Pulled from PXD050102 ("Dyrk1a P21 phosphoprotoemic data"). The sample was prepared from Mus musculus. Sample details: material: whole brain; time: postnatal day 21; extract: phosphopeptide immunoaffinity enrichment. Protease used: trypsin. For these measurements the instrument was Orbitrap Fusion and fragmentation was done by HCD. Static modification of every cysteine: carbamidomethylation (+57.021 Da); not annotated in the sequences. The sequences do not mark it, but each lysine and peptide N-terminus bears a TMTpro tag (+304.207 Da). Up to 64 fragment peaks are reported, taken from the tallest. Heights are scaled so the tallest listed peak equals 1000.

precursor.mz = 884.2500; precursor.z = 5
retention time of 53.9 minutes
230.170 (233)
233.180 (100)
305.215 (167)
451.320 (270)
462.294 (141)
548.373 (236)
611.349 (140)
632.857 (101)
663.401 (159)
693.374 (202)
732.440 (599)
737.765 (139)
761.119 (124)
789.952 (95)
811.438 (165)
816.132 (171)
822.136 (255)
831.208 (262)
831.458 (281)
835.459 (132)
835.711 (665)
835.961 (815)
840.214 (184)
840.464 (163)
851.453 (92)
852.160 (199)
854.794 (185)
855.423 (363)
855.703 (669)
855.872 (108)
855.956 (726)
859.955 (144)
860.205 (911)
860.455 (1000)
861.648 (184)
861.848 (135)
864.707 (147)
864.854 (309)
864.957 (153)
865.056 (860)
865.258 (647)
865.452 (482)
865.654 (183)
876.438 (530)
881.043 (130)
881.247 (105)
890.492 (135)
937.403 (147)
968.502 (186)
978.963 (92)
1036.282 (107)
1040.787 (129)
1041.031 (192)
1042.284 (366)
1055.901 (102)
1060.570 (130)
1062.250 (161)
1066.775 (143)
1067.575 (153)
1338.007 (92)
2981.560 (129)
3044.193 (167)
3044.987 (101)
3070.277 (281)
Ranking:
#1 EGKPEDEVEPEDEEKS(ph)DEEEKPDK (probable, 90%)
Modifications: phosphorylation on S16
Theoretical neutral mass: 4416.2064 Da
Precursor mass error: +1.6 ppm
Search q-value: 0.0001
Species: Mus musculus
Neutral mass: 4416.214 Da
Residues whose order the peaks leave open: E1-K3, P4-D6, E7-E9, E11-K21, P22-D23
Interpreted peaks: intact tag 305.215; y1 451.320; b3^2 462.294; b6^2 632.857; y3 663.401; b9^2 811.438; b10-17^2 851.453; b10^2 859.955